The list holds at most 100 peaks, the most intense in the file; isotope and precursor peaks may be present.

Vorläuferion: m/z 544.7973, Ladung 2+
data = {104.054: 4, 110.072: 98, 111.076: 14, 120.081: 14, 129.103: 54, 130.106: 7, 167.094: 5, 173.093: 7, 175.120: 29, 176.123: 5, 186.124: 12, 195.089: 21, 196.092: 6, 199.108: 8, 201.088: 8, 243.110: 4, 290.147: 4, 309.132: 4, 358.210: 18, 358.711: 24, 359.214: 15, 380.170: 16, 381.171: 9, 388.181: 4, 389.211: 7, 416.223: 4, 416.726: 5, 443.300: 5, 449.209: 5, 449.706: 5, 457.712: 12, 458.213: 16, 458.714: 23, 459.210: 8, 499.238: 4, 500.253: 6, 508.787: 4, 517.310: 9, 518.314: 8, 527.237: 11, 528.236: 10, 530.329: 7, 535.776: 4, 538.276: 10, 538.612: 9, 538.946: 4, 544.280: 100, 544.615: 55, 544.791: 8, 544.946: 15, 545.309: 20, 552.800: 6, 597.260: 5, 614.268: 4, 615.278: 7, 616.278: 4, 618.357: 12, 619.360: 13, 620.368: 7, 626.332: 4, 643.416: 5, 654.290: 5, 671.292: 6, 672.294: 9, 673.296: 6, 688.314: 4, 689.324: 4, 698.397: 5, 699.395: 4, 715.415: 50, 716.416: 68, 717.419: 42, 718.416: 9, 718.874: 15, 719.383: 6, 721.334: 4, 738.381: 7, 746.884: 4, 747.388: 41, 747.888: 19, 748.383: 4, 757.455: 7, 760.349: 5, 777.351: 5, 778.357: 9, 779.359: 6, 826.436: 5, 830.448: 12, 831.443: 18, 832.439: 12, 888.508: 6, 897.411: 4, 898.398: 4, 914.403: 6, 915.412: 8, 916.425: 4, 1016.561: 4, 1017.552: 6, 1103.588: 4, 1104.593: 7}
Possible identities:
#1 AEMNISPAKK (90%)
Modifications: none | Monoisotopic mass: 1087.5696 Da | Error: +9.6 ppm | Bond coverage: 6 of 9 | From protein: Valine--tRNA ligase (valS, A0A8S0XA20) | Location: 775-784 | Residues the ladder does not order: P7-K10
Assigned peaks:
129.103,y1-H2O
544.791,precursor++
201.088,b2
130.106,y1-H2O isotope
757.455,y7
530.329,y5
173.093,a2
1017.552,y9
888.508,y8
643.416,y6
443.300,y4
104.054,Imm-M
Probably mixed in: HGGGAFSGKDPTKVDR (3+, m/z 543.61): y1 175.120, b2 195.089, y2 290.147, b4 309.132, b5 380.170, y4 517.310, b6 527.237, b7 614.268, y5 618.357, b8 671.292, y6 715.415

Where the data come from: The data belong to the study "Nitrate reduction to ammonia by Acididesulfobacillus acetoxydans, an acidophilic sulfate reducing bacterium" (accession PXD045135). Species: Acididesulfobacillus acetoxydans. Sample details: strain: DSM 29876; material: cells; medium: anoxic basal medium with glycerol and yeast extract; time: mid-exponential phase; treatment: nitrate as electron acceptor (20 mM nitrate). The digestion used trypsin. Mass spectrometer Orbitrap Exploris 480, fragmentation HCD.